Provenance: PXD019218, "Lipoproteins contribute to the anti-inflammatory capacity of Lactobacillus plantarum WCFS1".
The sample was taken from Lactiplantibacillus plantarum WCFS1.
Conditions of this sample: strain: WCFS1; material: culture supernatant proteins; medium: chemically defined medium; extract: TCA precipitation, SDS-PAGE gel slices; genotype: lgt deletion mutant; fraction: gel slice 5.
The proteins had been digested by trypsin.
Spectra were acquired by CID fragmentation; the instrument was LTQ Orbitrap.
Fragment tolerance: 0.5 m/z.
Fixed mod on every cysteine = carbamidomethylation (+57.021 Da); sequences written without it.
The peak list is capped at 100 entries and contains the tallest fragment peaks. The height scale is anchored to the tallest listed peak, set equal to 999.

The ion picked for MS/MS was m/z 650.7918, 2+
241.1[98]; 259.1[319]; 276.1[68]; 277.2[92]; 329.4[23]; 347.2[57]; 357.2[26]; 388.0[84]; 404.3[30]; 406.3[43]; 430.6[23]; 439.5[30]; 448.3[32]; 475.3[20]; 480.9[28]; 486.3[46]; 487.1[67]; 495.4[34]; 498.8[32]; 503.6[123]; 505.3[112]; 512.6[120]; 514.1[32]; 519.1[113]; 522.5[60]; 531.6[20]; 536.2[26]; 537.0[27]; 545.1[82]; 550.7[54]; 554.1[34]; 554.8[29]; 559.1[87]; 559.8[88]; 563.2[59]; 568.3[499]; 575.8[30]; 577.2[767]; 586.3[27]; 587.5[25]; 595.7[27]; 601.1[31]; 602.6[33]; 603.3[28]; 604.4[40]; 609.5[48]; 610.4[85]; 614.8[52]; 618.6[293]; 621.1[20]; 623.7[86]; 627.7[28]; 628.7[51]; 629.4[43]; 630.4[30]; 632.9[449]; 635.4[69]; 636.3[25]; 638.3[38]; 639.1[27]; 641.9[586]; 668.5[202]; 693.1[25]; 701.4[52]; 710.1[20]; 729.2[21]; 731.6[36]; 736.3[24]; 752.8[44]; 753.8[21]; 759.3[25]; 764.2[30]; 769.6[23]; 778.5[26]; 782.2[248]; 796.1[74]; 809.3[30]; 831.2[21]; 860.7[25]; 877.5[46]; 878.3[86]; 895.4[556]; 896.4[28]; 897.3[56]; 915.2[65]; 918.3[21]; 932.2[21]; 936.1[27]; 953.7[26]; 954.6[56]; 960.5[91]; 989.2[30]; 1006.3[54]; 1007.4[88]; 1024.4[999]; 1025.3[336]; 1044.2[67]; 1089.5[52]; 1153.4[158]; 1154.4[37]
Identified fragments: 259.1 (b2-NH3+ or y2-H2O+), 276.1 (b2+), 277.2 (y2+), 347.2 (b3+), 388.0 (y3-H2O+), 487.1 (b5-H2O+), 505.3 (b5+), 512.6 (b9++), 519.1 (y4+), 568.3 (y10-H2O++ or b10-H2O++), 577.2 (y10++ or b10++), 632.9 (y5+), 641.9 (precursor-H2O++), 668.5 (b6+), 764.2 (b7-H2O+), 782.2 (b7+), 878.3 (b8-NH3+), 895.4 (b8+), 896.4 (b8+ isotope), 897.3 (y7+), 1007.4 (b9-NH3+ or y9-H2O+), 1024.4 (b9+), 1153.4 (y10+ or b10+)
Best hit: M(ox)KAGTYNLEEE (98%)
Molecular formula: C54H85N13O22S | Matched intensity: 61% | Bond coverage: 8 of 10 | Cleavage: one end was not made by the enzyme | Residues the ladder does not order: M1-K2